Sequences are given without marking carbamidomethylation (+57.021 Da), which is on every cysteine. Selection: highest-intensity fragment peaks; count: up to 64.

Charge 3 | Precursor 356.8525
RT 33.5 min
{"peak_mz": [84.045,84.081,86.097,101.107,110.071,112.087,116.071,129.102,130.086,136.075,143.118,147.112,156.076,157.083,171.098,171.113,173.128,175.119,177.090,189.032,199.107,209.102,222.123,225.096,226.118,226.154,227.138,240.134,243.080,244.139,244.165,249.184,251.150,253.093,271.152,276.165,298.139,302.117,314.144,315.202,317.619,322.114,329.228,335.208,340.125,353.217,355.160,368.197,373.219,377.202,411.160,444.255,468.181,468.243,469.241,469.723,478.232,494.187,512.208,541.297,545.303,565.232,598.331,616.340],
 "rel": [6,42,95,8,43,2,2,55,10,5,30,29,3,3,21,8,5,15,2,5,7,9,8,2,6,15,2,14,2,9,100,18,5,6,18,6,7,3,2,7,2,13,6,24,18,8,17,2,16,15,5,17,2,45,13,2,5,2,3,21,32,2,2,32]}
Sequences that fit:
- LSDHATAPTR (99%)
PTMs: none
Elemental formula: C44H73N15O16
Theoretical neutral mass: 1067.5360 Da
Precursor error: -0.3 ppm
Bond coverage: 8 of 9
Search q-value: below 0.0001
Neutral mass: 1067.536 Da
What each peak is: imm(L/I) 86.10; imm(H) 110.07; imm(R-NH3) 112.09; a2 173.13; y1 175.12; y2 276.17; b3-H2O 298.14; int. SDH-H2O 322.11; int. SDH 340.13; y7-H2O++ 368.20; y3 373.22; y7++ 377.20; int. SDHA 411.16; y4 444.26; y9-NH3++ 469.72; y9++ 478.23; y5 545.30; y6-H2O 598.33; y6 616.34

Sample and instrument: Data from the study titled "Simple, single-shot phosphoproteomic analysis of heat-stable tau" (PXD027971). Organisms in this study: Macaca mulatta and Rattus norvegicus. Protease: trypsin. Note that the instrument was Q Exactive.